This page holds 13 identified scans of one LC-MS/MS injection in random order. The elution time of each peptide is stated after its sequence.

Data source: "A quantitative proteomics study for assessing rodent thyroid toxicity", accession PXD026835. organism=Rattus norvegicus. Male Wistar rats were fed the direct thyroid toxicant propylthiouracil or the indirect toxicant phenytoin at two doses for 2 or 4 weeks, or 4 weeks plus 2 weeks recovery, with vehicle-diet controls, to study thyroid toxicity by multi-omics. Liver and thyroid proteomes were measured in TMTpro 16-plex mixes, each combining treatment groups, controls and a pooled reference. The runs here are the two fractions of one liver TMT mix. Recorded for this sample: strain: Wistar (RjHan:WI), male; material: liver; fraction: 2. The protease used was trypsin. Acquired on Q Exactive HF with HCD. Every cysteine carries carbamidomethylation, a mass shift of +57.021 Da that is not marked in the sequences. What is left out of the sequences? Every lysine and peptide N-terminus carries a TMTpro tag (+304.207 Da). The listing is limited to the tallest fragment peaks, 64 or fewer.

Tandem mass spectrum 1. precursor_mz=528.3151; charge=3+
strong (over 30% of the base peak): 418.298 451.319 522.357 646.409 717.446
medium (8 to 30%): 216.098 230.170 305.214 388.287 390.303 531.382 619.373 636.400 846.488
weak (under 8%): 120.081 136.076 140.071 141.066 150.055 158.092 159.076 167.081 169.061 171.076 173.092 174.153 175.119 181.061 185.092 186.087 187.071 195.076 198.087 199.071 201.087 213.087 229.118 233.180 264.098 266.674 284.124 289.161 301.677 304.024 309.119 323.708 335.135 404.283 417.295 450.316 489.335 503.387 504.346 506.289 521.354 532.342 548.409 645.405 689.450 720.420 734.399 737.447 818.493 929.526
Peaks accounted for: 451.319 = y(1) +K, 522.357 = y(2) +A, 636.400 = y(3) +N, 737.447 = y(4) +T, 418.298 = b(1) +L, 531.382 = b(2) +I, 646.409 = b(3) +D, 717.446 = b(4) +A, 846.488 = b(5) +E, 504.346 = y(2)-H2O, 619.373 = y(3)-NH3, 720.420 = y(4)-NH3, 929.526 = b(6)-H2O, 390.303 = a(1), 503.387 = a(2), 689.450 = a(4), 818.493 = a(5), 158.092 = internal NA-CO, 159.076 = internal DA-CO, 173.092 = internal AE-CO, 186.087 = internal NA, 187.071 = internal DA, 198.087 = internal TN-H2O, 201.087 = internal AE, 216.098 = internal TN, 229.118 = internal ID, 305.214 = cleaved tag
Top candidate: LIDAETNAK
Confidence in the match: 99%
Competing matches: none
Retention time: 62.1 min

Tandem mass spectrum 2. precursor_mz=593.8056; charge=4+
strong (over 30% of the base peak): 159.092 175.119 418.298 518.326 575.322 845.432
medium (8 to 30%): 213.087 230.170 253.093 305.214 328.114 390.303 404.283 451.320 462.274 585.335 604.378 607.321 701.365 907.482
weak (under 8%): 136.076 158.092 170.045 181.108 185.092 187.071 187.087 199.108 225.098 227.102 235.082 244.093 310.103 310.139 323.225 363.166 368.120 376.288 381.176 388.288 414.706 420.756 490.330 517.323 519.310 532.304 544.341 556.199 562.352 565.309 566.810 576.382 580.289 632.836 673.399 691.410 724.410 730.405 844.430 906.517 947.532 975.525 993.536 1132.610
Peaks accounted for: 175.119 = y(1) +R, 585.335 = y(5), 420.756 = y(7)^2+ +VR, 607.321 = y(10)^2+ +PEM(+15.99), 418.298 = b(1) +L, 604.378 = b(2) +W, 691.410 = b(3) +S, 907.482 = b(5) +TD, 580.289 = b(7)^2+ +HD, 158.092 = y(1)-NH3, 724.410 = y(6)-NH3, 575.322 = y(10)-CH4SO^2+, 673.399 = b(3)-H2O, 390.303 = a(1), 576.382 = a(2), 368.120 = internal DHD, 159.092 = W immonium, 305.214 = cleaved tag
Top candidate: LWSTDHDPEM(+15.99)VRPALER
Confidence in the match: 99%
Competing matches: none
Retention time: 61.2 min

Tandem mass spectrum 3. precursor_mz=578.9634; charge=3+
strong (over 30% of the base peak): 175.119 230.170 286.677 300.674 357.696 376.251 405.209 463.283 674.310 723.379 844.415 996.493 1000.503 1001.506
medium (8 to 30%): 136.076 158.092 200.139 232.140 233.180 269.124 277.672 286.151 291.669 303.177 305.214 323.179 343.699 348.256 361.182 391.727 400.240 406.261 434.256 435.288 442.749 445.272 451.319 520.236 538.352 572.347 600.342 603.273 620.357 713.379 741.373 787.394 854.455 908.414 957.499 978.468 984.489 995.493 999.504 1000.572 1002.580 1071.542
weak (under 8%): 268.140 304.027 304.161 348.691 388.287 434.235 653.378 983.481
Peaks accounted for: 175.119 = y(1) +R, 304.161 = y(2) +E, 405.209 = y(3) +T, 520.236 = y(4) +D, 908.414 = y(8), 376.251 = b(1) +A, 463.283 = b(2) +S, 600.342 = b(3) +H, 300.674 = b(3)^2+, 357.696 = b(4)^2+ +N, 442.749 = b(6)^2+ +IG, 158.092 = y(1)-NH3, 286.151 = y(2)-H2O, 603.273 = y(5)-CH4SO, 674.310 = y(6)-CH4SO, 787.394 = y(7)-CH4SO, 844.415 = y(8)-CH4SO, 957.499 = y(9)-CH4SO, 1071.542 = y(10)-CH4SO, 445.272 = b(2)-H2O, 291.669 = b(3)-H2O^2+, 348.691 = b(4)-H2O^2+, 434.235 = b(6)-NH3^2+, 348.256 = a(1), 435.288 = a(2), 572.347 = a(3), 305.214 = cleaved tag
Top candidate: ASHNIGIAM(+15.99)DTER
Confidence in the match: 99%
Competing matches: none
Retention time: 35.2 min

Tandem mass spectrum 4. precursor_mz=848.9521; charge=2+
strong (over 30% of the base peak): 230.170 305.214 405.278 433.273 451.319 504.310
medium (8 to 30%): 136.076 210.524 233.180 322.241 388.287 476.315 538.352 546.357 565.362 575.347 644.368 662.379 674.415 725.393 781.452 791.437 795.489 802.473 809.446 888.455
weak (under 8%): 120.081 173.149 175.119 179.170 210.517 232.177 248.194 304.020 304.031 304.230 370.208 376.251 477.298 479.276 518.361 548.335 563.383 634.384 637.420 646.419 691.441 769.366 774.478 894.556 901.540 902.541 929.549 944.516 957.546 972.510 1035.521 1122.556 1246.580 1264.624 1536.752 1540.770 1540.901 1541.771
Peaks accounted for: 451.319 = y(1) +K, 565.362 = y(2) +N, 725.393 = y(3) +C, 888.455 = y(4) +Y, 1035.521 = y(5) +F, 1122.556 = y(6) +S, 1264.624 = y(8) +AA, 433.273 = b(1) +Q, 504.310 = b(2) +A, 575.347 = b(3) +A, 662.379 = b(4) +S, 809.446 = b(5) +F, 972.510 = b(6) +Y, 1246.580 = b(8) +CN, 548.335 = y(2)-NH3, 644.368 = b(4)-H2O, 791.437 = b(5)-H2O, 405.278 = a(1), 476.315 = a(2), 634.384 = a(4), 781.452 = a(5), 944.516 = a(6), 120.081 = F immonium, 136.076 = Y immonium, 305.214 = cleaved tag
Top candidate: QAASFYCNK
Confidence in the match: 99%
Competing matches: none
Further peaks fit a co-eluting peptide: QLQQVGTVSK, charge 2, m/z 848.52; its peaks: 538.352 = y(2), 546.357 = b(2), 637.420 = y(3), 674.415 = b(3), 795.489 = y(5), 802.473 = b(4), 894.556 = y(6), 901.540 = b(5)
Retention time: 55.8 min

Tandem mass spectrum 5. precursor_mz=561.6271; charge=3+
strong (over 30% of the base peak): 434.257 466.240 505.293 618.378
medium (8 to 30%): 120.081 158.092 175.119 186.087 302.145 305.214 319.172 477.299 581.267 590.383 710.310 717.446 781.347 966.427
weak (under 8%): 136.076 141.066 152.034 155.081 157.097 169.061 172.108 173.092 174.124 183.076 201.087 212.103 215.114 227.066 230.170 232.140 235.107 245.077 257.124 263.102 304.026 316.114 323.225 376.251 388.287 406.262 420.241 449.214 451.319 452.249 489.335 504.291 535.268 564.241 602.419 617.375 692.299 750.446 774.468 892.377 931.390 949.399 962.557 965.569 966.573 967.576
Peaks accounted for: 175.119 = y(1) +R, 232.140 = y(2) +G, 319.172 = y(3) +S, 466.240 = y(4) +F, 581.267 = y(5) +D, 710.310 = y(6) +E, 781.347 = y(7) +A, 966.427 = y(9) +GQ, 434.257 = b(1) +E, 505.293 = b(2) +A, 618.378 = b(3) +L, 717.446 = b(4) +V, 774.468 = b(5) +G, 158.092 = y(1)-NH3, 215.114 = y(2)-NH3, 302.145 = y(3)-NH3, 449.214 = y(4)-NH3, 564.241 = y(5)-NH3, 692.299 = y(6)-H2O, 892.377 = y(8)-NH3, 949.399 = y(9)-NH3, 406.262 = a(1), 477.299 = a(2), 590.383 = a(3), 157.097 = internal VG, 173.092 = internal AE-CO, 183.076 = internal AE-H2O, 186.087 = internal GQ, 201.087 = internal AE, 227.066 = internal ED-H2O, 235.107 = internal FS, 245.077 = internal ED, 257.124 = internal GQA, 263.102 = internal DF, 316.114 = internal AED, 120.081 = F immonium, 305.214 = cleaved tag
Top candidate: EALVGQAEDFSGR
Confidence in the match: 99%
Competing matches: none
Retention time: 69.5 min

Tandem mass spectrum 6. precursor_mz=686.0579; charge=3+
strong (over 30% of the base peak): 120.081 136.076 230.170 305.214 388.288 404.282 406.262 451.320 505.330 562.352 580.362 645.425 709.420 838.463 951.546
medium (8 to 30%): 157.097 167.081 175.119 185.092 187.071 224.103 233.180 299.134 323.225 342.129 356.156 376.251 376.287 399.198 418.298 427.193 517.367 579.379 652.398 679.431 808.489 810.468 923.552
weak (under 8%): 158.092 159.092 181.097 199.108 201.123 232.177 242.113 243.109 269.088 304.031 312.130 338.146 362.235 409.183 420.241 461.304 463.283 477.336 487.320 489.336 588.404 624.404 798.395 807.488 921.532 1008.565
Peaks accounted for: 451.320 = y(1) +K, 580.362 = y(2) +E, 679.431 = y(3) +V, 807.488 = y(5) +GA, 921.532 = y(7) +GG, 1008.565 = y(8) +S, 406.262 = b(1) +T, 505.330 = b(2) +V, 652.398 = b(3) +F, 709.420 = b(4) +G, 838.463 = b(5) +E, 951.546 = b(6) +L, 562.352 = y(2)-H2O, 487.320 = b(2)-H2O, 477.336 = a(2), 624.404 = a(3), 810.468 = a(5), 923.552 = a(6), 157.097 = internal PS-CO, 167.081 = internal PS-H2O, 185.092 = internal PS, 187.071 = internal GE, 224.103 = internal PSG-H2O, 242.113 = internal PSG, 243.109 = internal GGGA, 299.134 = internal PSGG, 356.156 = internal PSGGG, 427.193 = internal PSGGGA, 120.081 = F immonium, 305.214 = cleaved tag
Top candidate: TVFGELPSGGGAVEK
Confidence in the match: 99%
Competing matches: none
Retention time: 79.5 min

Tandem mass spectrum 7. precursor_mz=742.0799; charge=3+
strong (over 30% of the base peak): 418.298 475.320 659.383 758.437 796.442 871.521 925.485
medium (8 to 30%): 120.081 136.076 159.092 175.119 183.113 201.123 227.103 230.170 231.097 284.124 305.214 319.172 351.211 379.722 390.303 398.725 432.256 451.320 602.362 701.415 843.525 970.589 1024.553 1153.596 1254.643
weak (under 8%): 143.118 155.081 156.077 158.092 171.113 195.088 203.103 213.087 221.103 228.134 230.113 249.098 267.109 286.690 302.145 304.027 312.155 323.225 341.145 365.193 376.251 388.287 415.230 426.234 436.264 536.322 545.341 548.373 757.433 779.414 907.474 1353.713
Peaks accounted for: 175.119 = y(1) +R, 319.172 = y(3) +GS, 432.256 = y(4) +L, 545.341 = y(5) +I, 602.362 = y(6) +G, 659.383 = y(7) +G, 796.442 = y(8) +H, 398.725 = y(8)^2+, 925.485 = y(9) +E, 1024.553 = y(10) +V, 1153.596 = y(11) +E, 1254.643 = y(12) +T, 1353.713 = y(13) +V, 418.298 = b(1) +I, 475.320 = b(2) +G, 701.415 = b(4) +PE, 758.437 = b(5) +G, 871.521 = b(6) +L, 970.589 = b(7) +V, 158.092 = y(1)-NH3, 302.145 = y(3)-NH3, 415.230 = y(4)-NH3, 779.414 = y(8)-NH3, 907.474 = y(9)-H2O, 390.303 = a(1), 843.525 = a(6), 143.118 = internal GL-CO, 155.081 = internal GP, 171.113 = internal GL, 183.113 = internal VT-H2O, 195.088 = internal HG, 201.123 = internal VT, 203.103 = internal TE-CO, 213.087 = internal TE-H2O, 227.103 = internal PE, 228.134 = internal GGI, 231.097 = internal TE, 249.098 = internal EH-H2O, 267.109 = internal EH, 284.124 = internal GPE, 341.145 = internal GPEG, 365.193 = internal HGGI, 305.214 = cleaved tag
Top candidate: IGPEGLVTEVEHGGILGSR
Confidence in the match: 99%
Competing matches: none
Retention time: 95.9 min

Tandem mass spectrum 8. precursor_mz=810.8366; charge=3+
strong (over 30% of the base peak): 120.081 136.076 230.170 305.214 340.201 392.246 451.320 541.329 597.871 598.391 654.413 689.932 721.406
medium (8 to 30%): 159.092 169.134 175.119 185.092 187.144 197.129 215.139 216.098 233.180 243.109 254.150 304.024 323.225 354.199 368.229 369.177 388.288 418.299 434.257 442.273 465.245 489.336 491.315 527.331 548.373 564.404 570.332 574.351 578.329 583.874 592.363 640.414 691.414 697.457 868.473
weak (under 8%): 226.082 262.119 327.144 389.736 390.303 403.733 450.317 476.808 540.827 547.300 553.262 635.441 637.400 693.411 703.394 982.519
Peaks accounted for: 451.320 = y(1) +K, 598.391 = y(2) +F, 697.457 = y(3) +V, 392.246 = b(1) +S, 476.808 = b(3)^2+ +KQ, 541.329 = b(4)^2+ +E, 597.871 = b(5)^2+ +I, 654.413 = b(6)^2+ +L, 689.932 = b(7)^2+ +A, 120.081 = F immonium, 305.214 = cleaved tag
Top candidate: SKQEILAINQVFK
Confidence in the match: 99%
Competing matches: none
Retention time: 87.7 min

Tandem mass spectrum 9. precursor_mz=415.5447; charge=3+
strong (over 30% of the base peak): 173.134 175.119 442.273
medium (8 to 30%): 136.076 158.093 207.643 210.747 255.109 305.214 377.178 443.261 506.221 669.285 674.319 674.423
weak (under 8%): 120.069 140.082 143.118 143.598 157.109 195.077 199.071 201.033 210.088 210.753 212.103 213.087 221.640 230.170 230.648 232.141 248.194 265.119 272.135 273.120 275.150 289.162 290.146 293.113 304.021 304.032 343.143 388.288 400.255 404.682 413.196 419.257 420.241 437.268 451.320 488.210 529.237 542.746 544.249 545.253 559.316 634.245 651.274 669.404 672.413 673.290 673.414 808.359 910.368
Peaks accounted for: 175.119 = y(1) +R, 290.146 = y(2) +D, 377.178 = y(3) +S, 506.221 = y(4) +E, 669.285 = y(5) +Y, 413.196 = y(6)^2+ +R, 420.241 = b(1) +D, 157.109 = y(1)-H2O, 158.093 = y(1)-NH3, 272.135 = y(2)-H2O, 273.120 = y(2)-NH3, 488.210 = y(4)-H2O, 651.274 = y(5)-H2O, 808.359 = y(6)-NH3, 404.682 = y(6)-NH3^2+, 559.316 = b(2)-NH3, 265.119 = internal YE-CO, 293.113 = internal YE, 136.076 = Y immonium, 305.214 = cleaved tag
Top candidate: DRYESDR
Confidence in the match: 99%
Competing matches: none
Retention time: 17.7 min

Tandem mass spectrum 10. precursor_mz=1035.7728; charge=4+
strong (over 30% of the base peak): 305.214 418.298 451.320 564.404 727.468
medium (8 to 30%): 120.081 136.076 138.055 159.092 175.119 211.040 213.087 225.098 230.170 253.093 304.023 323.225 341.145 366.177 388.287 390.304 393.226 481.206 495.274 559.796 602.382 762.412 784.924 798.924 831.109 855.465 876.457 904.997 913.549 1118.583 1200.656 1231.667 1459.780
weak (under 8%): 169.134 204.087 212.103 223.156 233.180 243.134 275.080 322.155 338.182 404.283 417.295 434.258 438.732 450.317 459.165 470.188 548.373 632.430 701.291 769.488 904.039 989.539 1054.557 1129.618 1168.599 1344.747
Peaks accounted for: 451.320 = y(1) +K, 564.404 = y(2) +L, 727.468 = y(3) +Y, 913.549 = y(4) +W, 1129.618 = y(6) +SE, 1200.656 = y(7) +A, 418.298 = b(1) +L, 602.382 = b(3) +PS, 762.412 = b(4) +C, 876.457 = b(5) +N, 989.539 = b(6) +L, 1118.583 = b(7) +E, 1231.667 = b(8) +I, 1344.747 = b(9) +I, 1459.780 = b(10) +D, 798.924 = b(11)^2+ +H, 855.465 = b(12)^2+ +I, 904.997 = b(13)^2+ +V, 1054.557 = b(16)^2+ +GNQ, 390.304 = a(1), 213.087 = internal PD, 225.098 = internal DH-CO, 243.134 = internal LE, 253.093 = internal DH, 275.080 = internal CN, 341.145 = internal QPD, 366.177 = internal IDH, 459.165 = internal PSCN, 470.188 = internal PDQE, 701.291 = internal PSCNLE, 136.076 = Y immonium, 159.092 = W immonium, 305.214 = cleaved tag
Top candidate: LPSCNLEIIDHIVGNQPDQEM(+15.99)ESASEWYLK
Confidence in the match: 99%
Competing matches: none
Retention time: 104.2 min

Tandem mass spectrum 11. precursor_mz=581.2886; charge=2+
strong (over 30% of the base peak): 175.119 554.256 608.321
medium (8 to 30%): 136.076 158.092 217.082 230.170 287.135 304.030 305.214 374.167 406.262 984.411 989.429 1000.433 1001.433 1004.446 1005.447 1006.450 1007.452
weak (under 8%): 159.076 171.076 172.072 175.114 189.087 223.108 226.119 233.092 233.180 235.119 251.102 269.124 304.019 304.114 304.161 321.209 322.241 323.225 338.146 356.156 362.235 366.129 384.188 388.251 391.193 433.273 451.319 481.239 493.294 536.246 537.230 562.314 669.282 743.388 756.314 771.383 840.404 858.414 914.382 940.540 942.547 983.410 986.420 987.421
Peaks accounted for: 175.119 = y(1) +R, 304.161 = y(2) +E, 391.193 = y(3) +S, 554.256 = y(4) +Y, 669.282 = y(5) +D, 756.314 = y(6) +S, 406.262 = b(1) +T, 493.294 = b(2) +S, 608.321 = b(3) +D, 771.383 = b(4) +Y, 858.414 = b(5) +S, 158.092 = y(1)-NH3, 287.135 = y(2)-NH3, 374.167 = y(3)-NH3, 536.246 = y(4)-H2O, 537.230 = y(4)-NH3, 840.404 = b(5)-H2O, 743.388 = a(4), 189.087 = internal SE-CO, 217.082 = internal SE, 223.108 = internal YS-CO, 233.092 = internal YS-H2O, 251.102 = internal YS, 366.129 = internal SDY, 136.076 = Y immonium, 305.214 = cleaved tag
Top candidate: TSDYSER
Confidence in the match: 99%
Competing matches: none
Retention time: 25.4 min

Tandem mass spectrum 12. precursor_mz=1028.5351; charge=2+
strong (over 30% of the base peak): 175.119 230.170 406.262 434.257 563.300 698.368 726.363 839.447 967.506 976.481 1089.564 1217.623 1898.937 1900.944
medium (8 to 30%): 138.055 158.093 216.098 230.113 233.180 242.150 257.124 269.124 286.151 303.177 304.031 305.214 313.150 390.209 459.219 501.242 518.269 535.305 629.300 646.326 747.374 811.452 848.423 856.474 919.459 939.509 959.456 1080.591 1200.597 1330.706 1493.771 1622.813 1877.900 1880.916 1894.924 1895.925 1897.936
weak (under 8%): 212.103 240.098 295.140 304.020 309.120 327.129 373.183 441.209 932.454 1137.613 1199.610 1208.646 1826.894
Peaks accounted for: 175.119 = y(1) +R, 303.177 = y(2) +Q, 390.209 = y(3) +S, 518.269 = y(4) +Q, 646.326 = y(5) +Q, 747.374 = y(6) +T, 848.423 = y(7) +T, 919.459 = y(8) +A, 976.481 = y(9) +G, 1089.564 = y(10) +I, 1217.623 = y(11) +Q, 1330.706 = y(12) +L, 1493.771 = y(13) +Y, 1622.813 = y(14) +E, 434.257 = b(1) +E, 563.300 = b(2) +E, 726.363 = b(3) +Y, 839.447 = b(4) +L, 967.506 = b(5) +Q, 1080.591 = b(6) +I, 1137.613 = b(7) +G, 1208.646 = b(8) +A, 158.093 = y(1)-NH3, 286.151 = y(2)-NH3, 373.183 = y(3)-NH3, 501.242 = y(4)-NH3, 629.300 = y(5)-NH3, 959.456 = y(9)-NH3, 1199.610 = y(11)-H2O, 1200.597 = y(11)-NH3, 406.262 = a(1), 535.305 = a(2), 698.368 = a(3), 811.452 = a(4), 939.509 = a(5), 212.103 = internal TQ-H2O, 216.098 = internal QS, 230.113 = internal TQ, 242.150 = internal LQ, 257.124 = internal QQ, 459.219 = internal TTQQ, 305.214 = cleaved tag
Top candidate: EEYLQIGATTQQSQR
Confidence in the match: 99%
Competing matches: none
Retention time: 64.0 min

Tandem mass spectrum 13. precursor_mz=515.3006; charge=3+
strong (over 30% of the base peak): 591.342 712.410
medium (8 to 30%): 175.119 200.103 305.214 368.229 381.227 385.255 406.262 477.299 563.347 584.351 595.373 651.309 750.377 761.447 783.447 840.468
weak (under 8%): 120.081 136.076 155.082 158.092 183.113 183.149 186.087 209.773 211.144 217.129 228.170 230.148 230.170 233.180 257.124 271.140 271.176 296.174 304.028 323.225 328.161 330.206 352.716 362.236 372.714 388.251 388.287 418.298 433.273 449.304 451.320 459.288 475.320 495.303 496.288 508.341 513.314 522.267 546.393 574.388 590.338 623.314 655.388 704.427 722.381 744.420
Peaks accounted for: 175.119 = y(1) +R, 385.255 = y(3) +PL, 513.314 = y(4) +Q, 584.351 = y(5) +A, 655.388 = y(6) +A, 712.410 = y(7) +G, 783.447 = y(8) +A, 840.468 = y(9) +G, 406.262 = b(1) +T, 477.299 = b(2) +A, 591.342 = b(3) +N, 704.427 = b(4) +L, 761.447 = b(5) +G, 158.092 = y(1)-NH3, 271.176 = y(2)-NH3, 368.229 = y(3)-NH3, 495.303 = y(4)-H2O, 496.288 = y(4)-NH3, 459.288 = b(2)-H2O, 744.420 = b(5)-NH3, 449.304 = a(2), 563.347 = a(3), 183.149 = internal PL-CO, 186.087 = internal AN, 200.103 = internal AQ, 211.144 = internal PL, 257.124 = internal GAGA, 271.140 = internal AAQ, 328.161 = internal GAAQ, 305.214 = cleaved tag
Top candidate: TANLGAGAAQPLR
Confidence in the match: 99%
Competing matches: none
Retention time: 51.3 min